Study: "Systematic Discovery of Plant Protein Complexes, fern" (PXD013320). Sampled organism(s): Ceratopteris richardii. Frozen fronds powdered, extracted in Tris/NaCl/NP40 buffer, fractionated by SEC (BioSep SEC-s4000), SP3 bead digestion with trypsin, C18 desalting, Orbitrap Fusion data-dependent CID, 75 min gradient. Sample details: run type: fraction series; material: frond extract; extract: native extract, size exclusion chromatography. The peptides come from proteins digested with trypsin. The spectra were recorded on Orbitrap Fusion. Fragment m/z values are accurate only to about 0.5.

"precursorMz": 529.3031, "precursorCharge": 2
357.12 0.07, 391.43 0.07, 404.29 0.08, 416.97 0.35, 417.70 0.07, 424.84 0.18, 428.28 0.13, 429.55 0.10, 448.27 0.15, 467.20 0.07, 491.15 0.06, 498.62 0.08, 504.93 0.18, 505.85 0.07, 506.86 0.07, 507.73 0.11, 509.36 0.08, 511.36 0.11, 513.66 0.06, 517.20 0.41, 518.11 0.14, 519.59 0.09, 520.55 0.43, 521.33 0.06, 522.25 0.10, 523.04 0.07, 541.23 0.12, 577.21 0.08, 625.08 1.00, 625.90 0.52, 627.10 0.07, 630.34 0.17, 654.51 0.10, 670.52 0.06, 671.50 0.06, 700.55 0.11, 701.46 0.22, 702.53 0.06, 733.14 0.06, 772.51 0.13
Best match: DGLAAIIQTR
ID confidence: 99%
Close rivals: none
PTMs: none
Calculated monoisotopic mass: 1056.5928 Da
Error: -1.0 ppm
Share of listed intensity explained: 33%
Bond coverage: 5 of 9
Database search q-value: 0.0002
From protein: Histidine--tRNA ligase, cytoplasmic (KP509_23G033300, A0A8T2S1R0)
Position in protein: 456-465
Species: Ceratopteris richardii
Neutral mass: 1056.592 Da
Order taken from the database: D1-L3, Q8-R10
Ion assignments: y3 +QTR 404.29, y4 +I 517.20, y5 +I 630.34, y6 +A 701.46, y7 +A 772.51, b4 357.12, b5 +A 428.28, b6 +I 541.23, b7 +I 654.51, p-H2O++ 520.55, y4 iso1 518.11, y6 iso1 702.53